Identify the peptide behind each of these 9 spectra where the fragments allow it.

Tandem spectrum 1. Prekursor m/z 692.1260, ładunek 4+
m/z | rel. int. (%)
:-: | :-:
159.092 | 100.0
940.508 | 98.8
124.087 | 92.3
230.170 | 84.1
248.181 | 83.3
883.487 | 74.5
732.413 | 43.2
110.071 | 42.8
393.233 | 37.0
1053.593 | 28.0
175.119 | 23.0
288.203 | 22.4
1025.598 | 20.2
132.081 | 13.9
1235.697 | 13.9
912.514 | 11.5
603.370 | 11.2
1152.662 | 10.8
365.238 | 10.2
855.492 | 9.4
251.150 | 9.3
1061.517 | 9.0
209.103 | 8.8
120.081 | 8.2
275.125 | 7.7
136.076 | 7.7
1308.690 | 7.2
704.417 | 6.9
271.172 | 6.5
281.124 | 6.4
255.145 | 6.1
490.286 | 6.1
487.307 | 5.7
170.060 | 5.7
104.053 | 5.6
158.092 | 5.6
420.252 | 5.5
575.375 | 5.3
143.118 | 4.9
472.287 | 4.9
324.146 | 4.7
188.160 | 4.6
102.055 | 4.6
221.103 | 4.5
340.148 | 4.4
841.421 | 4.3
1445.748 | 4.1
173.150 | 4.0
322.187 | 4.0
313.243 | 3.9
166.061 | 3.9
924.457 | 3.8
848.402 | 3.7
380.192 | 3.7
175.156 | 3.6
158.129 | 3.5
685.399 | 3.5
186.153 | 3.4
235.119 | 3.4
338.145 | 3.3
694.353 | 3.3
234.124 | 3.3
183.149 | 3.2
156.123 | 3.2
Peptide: LHEWTK(tmt)PENLDFIEVNVSLPR
P(correct): 40%
Runners-up: none found
Neutral mass: 2764.475 Da
Fragment assignments:
175.119: y1 +R
472.287: y4 +SLP
685.399: y6 +NV
251.150: b2 +LH
380.192: b3 +E
158.092: y1-NH3
255.145: y2-NH3
102.055: imm. E
110.071: imm. H
120.081: imm. F
159.092: imm. W
230.170: intact tag

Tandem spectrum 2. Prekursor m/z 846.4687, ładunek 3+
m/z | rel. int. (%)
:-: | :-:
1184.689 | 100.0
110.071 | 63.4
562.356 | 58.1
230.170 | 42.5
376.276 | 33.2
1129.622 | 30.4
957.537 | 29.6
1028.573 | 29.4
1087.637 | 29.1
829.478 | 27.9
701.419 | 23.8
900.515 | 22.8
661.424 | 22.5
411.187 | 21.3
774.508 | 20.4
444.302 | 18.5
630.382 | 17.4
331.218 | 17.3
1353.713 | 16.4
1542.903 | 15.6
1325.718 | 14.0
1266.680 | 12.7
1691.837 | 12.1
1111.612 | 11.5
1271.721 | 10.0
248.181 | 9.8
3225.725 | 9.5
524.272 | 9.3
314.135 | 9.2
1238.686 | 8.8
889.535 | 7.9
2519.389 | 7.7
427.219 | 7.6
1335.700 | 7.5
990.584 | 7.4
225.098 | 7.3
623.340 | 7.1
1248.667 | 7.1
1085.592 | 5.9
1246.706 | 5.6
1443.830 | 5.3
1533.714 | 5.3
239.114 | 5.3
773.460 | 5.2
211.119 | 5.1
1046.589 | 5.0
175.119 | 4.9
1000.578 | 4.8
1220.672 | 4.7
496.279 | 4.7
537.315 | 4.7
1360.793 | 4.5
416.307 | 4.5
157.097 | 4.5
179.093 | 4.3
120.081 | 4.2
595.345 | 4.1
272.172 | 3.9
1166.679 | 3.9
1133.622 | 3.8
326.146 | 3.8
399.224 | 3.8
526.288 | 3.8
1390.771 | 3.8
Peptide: (tmt)-TIWAAGAGATHSPPTDLVWK(tmt)
P(correct): 99%
Runners-up: none found
Neutral mass: 2536.384 Da
Termini: one end was not made by the enzyme
Fragment assignments:
376.276: y1 +K(tmt)
562.356: y2 +W
661.424: y3 +V
774.508: y4 +L
889.535: y5 +D
990.584: y6 +T
1087.637: y7 +P
1184.689: y8 +P
1271.721: y9 +S
331.218: b1 +(tmt)-T
444.302: b2 +I
630.382: b3 +W
701.419: b4 +A
829.478: b6 +AG
900.515: b7 +A
957.537: b8 +G
1028.573: b9 +A
1129.622: b10 +T
1266.680: b11 +H
1353.713: b12 +S
1166.679: y8-H2O
1390.771: y10-H2O
1111.612: b10-H2O
1248.667: b11-H2O
1335.700: b12-H2O
416.307: a2
1000.578: a9
1238.686: a11
1325.718: a12
211.119: internal TH-CO
225.098: internal HS
239.114: internal TH
314.135: internal PTD
326.146: internal THS
411.187: internal PPTD
427.219: internal PTDL
524.272: internal PPTDL
526.288: internal PTDLV
623.340: internal PPTDLV
110.071: imm. H
230.170: intact tag

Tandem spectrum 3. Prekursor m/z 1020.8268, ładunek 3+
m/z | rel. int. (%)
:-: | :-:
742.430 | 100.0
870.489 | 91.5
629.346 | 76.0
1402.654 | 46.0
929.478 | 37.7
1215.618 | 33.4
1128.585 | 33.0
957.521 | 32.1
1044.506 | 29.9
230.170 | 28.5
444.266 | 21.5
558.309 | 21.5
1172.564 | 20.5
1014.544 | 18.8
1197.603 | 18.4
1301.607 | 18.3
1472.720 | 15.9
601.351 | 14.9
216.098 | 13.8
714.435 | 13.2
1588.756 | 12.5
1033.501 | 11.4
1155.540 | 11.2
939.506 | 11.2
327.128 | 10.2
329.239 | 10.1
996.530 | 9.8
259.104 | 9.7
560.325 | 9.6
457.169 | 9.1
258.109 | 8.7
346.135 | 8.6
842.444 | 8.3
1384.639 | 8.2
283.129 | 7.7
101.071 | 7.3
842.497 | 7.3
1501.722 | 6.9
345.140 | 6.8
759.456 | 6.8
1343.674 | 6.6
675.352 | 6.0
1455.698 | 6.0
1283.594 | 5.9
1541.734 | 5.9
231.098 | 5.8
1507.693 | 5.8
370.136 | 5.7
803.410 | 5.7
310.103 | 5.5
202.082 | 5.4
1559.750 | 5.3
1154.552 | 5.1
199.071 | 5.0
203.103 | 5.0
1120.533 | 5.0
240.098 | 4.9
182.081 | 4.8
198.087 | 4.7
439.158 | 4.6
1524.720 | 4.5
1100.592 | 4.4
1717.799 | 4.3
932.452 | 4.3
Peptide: (tmt)-VDNALQSGNSQESVTEQDSK(tmt)DSTY
P(correct): 99%
Runners-up: none found
Neutral mass: 3059.459 Da
Termini: one end was not made by the enzyme
Fragment assignments:
182.081: y1 +Y
283.129: y2 +T
842.444: y5 +K(tmt)DS
929.478: y6 +S
1044.506: y7 +D
1172.564: y8 +Q
1301.607: y9 +E
1402.654: y10 +T
1501.722: y11 +V
1588.756: y12 +S
1717.799: y13 +E
329.239: b1 +(tmt)-V
444.266: b2 +D
558.309: b3 +N
629.346: b4 +A
742.430: b5 +L
870.489: b6 +Q
957.521: b7 +S
1014.544: b8 +G
1128.585: b9 +N
1215.618: b10 +S
1343.674: b11 +Q
1472.720: b12 +E
1559.750: b13 +S
1154.552: y8-H2O
1155.540: y8-NH3
1283.594: y9-H2O
1384.639: y10-H2O
939.506: b7-H2O
996.530: b8-H2O
1197.603: b10-H2O
1455.698: b12-NH3
1541.734: b13-H2O
601.351: a4
714.435: a5
842.497: a6
1100.592: a9
198.087: internal QS-H2O
202.082: internal NS
203.103: internal TE-CO
216.098: internal QS
231.098: internal TE
240.098: internal QE-H2O
258.109: internal QE
259.104: internal SGN
327.128: internal SQE-H2O
345.140: internal SQE
346.135: internal SGNS
560.325: internal DSK(tmt)
675.352: internal DSK(tmt)D
101.071: imm. Q
230.170: intact tag

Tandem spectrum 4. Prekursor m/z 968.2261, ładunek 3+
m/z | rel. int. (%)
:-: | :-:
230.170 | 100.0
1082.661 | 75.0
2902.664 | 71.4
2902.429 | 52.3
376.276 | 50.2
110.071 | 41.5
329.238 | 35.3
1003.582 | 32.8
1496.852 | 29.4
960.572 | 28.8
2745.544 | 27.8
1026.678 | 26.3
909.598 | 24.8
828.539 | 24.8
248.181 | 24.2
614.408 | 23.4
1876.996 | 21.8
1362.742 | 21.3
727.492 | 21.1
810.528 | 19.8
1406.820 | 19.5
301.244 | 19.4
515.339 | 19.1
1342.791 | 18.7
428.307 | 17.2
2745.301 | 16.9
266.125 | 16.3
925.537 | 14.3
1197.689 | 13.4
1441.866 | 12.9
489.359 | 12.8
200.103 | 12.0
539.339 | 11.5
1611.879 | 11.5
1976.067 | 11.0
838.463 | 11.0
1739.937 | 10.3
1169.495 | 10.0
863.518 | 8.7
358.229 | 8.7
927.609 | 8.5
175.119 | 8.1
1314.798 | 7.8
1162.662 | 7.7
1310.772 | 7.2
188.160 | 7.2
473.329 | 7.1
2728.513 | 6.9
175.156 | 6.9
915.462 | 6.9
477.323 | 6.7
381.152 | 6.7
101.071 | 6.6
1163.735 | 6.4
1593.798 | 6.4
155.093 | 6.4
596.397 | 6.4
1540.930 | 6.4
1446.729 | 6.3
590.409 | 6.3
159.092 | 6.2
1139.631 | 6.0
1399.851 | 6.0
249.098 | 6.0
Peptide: (tmt)-VVSVLTVVHQDWLN(deam)GK(tmt)EYK(tmt)
P(correct): 99%
Runners-up: none found
Neutral mass: 2901.656 Da
Fragment assignments:
376.276: y1 +K(tmt)
539.339: y2 +Y
1082.661: y5 +GK(tmt)E
1197.689: y6 +N(deam)
1310.772: y7 +L
1496.852: y8 +W
1611.879: y9 +D
1739.937: y10 +Q
1876.996: y11 +H
1976.067: y12 +V
329.238: b1 +(tmt)-V
428.307: b2 +V
515.339: b3 +S
614.408: b4 +V
727.492: b5 +L
828.539: b6 +T
927.609: b7 +V
1026.678: b8 +V
1163.735: b9 +H
1406.820: b11 +QD
596.397: b4-H2O
810.528: b6-H2O
909.598: b7-H2O
301.244: a1
2902.664: prec
266.125: internal HQ
381.152: internal HQD
101.071: imm. Q
110.071: imm. H
159.092: imm. W
230.170: intact tag

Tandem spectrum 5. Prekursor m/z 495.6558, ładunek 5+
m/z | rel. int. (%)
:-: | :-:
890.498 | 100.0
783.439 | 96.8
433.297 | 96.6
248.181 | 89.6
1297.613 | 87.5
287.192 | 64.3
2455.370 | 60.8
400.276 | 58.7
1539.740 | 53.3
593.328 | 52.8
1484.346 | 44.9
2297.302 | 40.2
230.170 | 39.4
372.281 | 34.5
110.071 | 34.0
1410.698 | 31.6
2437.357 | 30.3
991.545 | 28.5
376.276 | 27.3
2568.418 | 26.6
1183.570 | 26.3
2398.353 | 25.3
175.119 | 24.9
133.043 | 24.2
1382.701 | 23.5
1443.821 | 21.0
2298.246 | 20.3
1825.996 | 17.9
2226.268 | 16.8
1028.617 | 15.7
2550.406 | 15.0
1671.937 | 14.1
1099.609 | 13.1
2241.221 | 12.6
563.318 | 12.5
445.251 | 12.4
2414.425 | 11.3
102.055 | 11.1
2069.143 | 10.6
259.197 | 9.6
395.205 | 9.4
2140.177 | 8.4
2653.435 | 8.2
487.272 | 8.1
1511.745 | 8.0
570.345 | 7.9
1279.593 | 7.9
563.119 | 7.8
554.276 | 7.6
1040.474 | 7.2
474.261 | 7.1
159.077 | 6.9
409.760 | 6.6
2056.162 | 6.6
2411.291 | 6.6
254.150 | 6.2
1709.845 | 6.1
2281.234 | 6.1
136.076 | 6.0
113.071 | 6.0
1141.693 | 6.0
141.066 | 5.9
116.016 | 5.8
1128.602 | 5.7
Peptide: (tmt)-TGVHHYSGN(deam)NIELGTAC(cam)GK(tmt)
P(correct): 65%
Runners-up: (tmt)-TGVHHYSGNN(deam)IELGTAC(cam)GK(tmt) (10%)
The fragments leave the site open.
Neutral mass: 2473.243 Da
Fragment assignments, taking the likeliest candidate:
376.276: y1 +K(tmt)
433.297: y2 +G
593.328: y3 +C(cam)
1183.570: b9
1297.613: b10 +N
1410.698: b11 +I
1539.740: b12 +E
1709.845: b14 +LG
1279.593: b10-H2O
1382.701: a11
1511.745: a12
102.055: imm. E
110.071: imm. H
133.043: imm. C(cam)
136.076: imm. Y
230.170: intact tag

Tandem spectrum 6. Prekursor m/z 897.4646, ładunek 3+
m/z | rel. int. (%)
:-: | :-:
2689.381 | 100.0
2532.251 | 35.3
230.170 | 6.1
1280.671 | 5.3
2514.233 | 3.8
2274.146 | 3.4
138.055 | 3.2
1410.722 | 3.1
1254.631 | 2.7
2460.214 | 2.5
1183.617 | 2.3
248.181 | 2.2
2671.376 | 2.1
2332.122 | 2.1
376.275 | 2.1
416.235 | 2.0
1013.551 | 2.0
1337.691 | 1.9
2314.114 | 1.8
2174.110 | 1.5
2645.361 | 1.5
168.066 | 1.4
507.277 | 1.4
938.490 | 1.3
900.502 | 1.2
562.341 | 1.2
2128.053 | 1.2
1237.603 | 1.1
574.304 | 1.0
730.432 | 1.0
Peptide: (tmt)-GETGPAGRP(ox)GEVGPP(ox)GP(ox)P(ox)GPAGEK(tmt)
P(correct): 70%
Runners-up: none found
Neutral mass: 2689.372 Da
Fragment assignments:
376.275: y1 +K(tmt)
562.341: y3 +GE
730.432: y5 +PA
900.502: y7 +P(ox)G
1013.551: y8 +P(ox)
507.277: y8++
1183.617: y10 +P(ox)G
1280.671: y11 +P
1337.691: y12 +G
2174.110: y21
416.235: b2 +(tmt)-GE
574.304: b4 +TG
1254.631: b11
1410.722: b13 +VG
938.490: b8-NH3
1237.603: b11-NH3
230.170: intact tag

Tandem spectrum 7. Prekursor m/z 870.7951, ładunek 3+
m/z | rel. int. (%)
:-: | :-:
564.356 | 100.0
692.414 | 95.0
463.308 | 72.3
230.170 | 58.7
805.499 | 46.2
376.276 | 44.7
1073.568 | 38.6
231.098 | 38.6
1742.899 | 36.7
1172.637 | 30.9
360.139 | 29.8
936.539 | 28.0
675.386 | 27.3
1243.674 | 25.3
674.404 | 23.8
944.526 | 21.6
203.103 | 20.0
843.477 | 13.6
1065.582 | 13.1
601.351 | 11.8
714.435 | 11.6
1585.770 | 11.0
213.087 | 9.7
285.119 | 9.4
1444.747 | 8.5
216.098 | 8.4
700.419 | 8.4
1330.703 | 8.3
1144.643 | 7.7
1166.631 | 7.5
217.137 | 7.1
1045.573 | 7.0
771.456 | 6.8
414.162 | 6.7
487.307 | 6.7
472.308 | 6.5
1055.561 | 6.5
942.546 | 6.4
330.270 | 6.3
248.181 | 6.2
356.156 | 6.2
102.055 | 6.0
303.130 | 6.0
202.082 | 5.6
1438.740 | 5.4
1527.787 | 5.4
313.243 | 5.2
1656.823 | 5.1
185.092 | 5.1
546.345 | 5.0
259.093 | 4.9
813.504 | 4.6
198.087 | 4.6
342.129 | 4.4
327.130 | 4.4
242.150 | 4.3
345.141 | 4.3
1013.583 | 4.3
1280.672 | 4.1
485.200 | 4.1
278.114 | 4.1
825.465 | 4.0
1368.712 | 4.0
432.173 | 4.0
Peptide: TEELNK(tmt)EVASNTEMIQTSK(tmt)
P(correct): 99%
Runners-up: none found
Neutral mass: 2609.363 Da
Fragment assignments:
376.276: y1 +K(tmt)
463.308: y2 +S
564.356: y3 +T
692.414: y4 +Q
805.499: y5 +I
936.539: y6 +M
1065.582: y7 +E
1166.631: y8 +T
1280.672: y9 +N
1438.740: y11 +AS
231.098: b2 +TE
360.139: b3 +E
944.526: b6 +LNK(tmt)
1073.568: b7 +E
1172.637: b8 +V
1243.674: b9 +A
1330.703: b10 +S
1444.747: b11 +N
546.345: y3-H2O
674.404: y4-H2O
675.386: y4-NH3
213.087: b2-H2O
342.129: b3-H2O
1055.561: b7-H2O
1527.787: b12-H2O
1656.823: b13-H2O
203.103: a2
1045.573: a7
1144.643: a8
198.087: internal NT-H2O
202.082: internal SN
216.098: internal NT
242.150: internal IQ
259.093: internal EE
285.119: internal SNT-H2O
303.130: internal SNT
327.130: internal NTE-H2O
345.141: internal NTE
432.173: internal SNTE
472.308: internal NK(tmt)
487.307: internal K(tmt)E
601.351: internal NK(tmt)E
700.419: internal NK(tmt)EV
714.435: internal ELNK(tmt)
102.055: imm. E
230.170: intact tag

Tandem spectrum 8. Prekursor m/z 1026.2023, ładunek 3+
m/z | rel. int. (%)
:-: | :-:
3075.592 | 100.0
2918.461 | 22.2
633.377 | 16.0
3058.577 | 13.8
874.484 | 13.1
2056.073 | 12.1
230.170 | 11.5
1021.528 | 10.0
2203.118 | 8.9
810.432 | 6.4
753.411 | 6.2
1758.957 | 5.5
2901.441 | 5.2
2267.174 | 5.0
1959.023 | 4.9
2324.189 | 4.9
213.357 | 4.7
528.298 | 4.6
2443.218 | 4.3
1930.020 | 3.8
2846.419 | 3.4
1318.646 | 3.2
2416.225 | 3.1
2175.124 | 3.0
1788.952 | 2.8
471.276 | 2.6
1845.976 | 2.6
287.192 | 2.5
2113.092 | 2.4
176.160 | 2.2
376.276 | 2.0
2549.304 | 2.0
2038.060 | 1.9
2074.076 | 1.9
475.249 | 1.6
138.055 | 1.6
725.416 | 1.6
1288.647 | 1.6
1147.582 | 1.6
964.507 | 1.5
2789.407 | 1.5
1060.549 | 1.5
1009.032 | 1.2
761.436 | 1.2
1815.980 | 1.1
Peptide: (tmt)-GPSGPQGPGGPP(ox)GP(ox)K(tmt)GNSGEP(ox)GAP(ox)GSK(tmt)
P(correct): 75%
Runners-up: none found
Neutral mass: 3075.585 Da
Fragment assignments:
376.276: y1 +K(tmt)
633.377: y4 +P(ox)GS
761.436: y6 +GA
874.484: y7 +P(ox)
1060.549: y9 +GE
1147.582: y10 +S
1318.646: y12 +GN
1788.952: y14 +P(ox)K(tmt)
1845.976: y15 +G
1959.023: y16 +P(ox)
2056.073: y17 +P
2113.092: y18 +G
2267.174: y20 +PG
2324.189: y21 +G
2549.304: y23 +PQ
287.192: b1 +(tmt)-G
471.276: b3 +PS
528.298: b4 +G
753.411: b6 +PQ
810.432: b7 +G
964.507: b9 +PG
1021.528: b10 +G
1288.647: b13 +PP(ox)G
1758.957: b15 +P(ox)K(tmt)
1815.980: b16 +G
1930.020: b17 +N
1009.032: b18++ +S
2074.076: b19 +G
2203.118: b20 +E
2038.060: y17-H2O
725.416: a6
2175.124: a20
230.170: intact tag

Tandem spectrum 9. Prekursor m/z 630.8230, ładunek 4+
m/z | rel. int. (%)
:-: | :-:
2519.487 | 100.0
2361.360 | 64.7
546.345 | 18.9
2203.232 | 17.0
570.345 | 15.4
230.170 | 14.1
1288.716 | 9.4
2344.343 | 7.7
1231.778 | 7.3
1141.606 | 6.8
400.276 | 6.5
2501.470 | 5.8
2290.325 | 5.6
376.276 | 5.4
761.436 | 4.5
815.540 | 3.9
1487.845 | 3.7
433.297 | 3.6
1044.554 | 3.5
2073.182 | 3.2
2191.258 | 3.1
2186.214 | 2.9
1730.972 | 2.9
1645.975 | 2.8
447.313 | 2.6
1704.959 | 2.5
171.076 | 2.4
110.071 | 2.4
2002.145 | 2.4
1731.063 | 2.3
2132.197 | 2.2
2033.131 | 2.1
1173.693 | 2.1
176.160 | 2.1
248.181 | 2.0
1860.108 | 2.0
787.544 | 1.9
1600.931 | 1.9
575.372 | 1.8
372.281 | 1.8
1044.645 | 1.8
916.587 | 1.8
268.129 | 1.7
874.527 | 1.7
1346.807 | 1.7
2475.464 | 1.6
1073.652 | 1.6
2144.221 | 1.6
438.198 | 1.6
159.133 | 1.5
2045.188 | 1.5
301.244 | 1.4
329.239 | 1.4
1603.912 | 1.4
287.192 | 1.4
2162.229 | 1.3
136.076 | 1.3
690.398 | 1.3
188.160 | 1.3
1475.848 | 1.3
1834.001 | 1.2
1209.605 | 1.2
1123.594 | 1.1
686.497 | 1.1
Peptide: (tmt)-GLP(ox)GPP(ox)GSNGNP(ox)GPP(ox)GPSGSP(ox)GK(tmt)
P(correct): 35%
Runners-up: none found
Neutral mass: 2519.263 Da
Fragment assignments:
376.276: y1 +K(tmt)
433.297: y2 +G
546.345: y3 +P(ox)
690.398: y5 +GS
1044.554: y9
1141.606: y10 +P
287.192: b1 +(tmt)-G
400.276: b2 +L
570.345: b4 +P(ox)G
1209.605: b11
1123.594: y10-H2O
372.281: a2
230.170: intact tag

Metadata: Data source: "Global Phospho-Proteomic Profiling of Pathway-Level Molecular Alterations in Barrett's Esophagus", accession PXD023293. Species: Homo sapiens. Protein digestion was performed with trypsin. Mass spectrometer: Q Exactive HF-X. Fragments with a clear isotope pattern were recalculated as singly charged ions.